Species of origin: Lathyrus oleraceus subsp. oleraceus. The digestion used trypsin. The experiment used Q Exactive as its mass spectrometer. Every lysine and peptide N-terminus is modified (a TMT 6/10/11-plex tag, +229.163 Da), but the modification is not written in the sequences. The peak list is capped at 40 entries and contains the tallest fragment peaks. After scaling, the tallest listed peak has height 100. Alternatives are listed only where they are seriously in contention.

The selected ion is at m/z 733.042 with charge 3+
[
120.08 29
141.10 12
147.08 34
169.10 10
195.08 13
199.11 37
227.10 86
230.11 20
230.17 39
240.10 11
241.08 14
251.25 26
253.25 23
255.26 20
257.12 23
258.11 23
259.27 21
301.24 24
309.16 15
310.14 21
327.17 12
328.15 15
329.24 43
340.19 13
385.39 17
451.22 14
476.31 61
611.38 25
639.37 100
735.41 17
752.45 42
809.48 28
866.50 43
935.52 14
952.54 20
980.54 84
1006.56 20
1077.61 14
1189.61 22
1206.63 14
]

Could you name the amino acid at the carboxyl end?
It is glutamine (Q).

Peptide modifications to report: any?
No, there is none to report.

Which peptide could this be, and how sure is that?
VFYLGGNPEIEFPETQQ, probability 0.99

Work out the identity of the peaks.
b3 639.37
PE internal 227.10
b7 980.54
b2 476.31
b1 329.24
b6 866.50
b4 752.45
tag ion 230.17
PE-CO internal 199.11
y1 147.08
imm(F) 120.08
b5 809.48
a3 611.38
a1 301.24
y2-H2O 257.12
y2-NH3 258.11
b9-NH3 1189.61
PET-H2O internal 310.14
a7 952.54
TQ internal 230.11
PET internal 328.15
b9 1206.63
PEI internal 340.19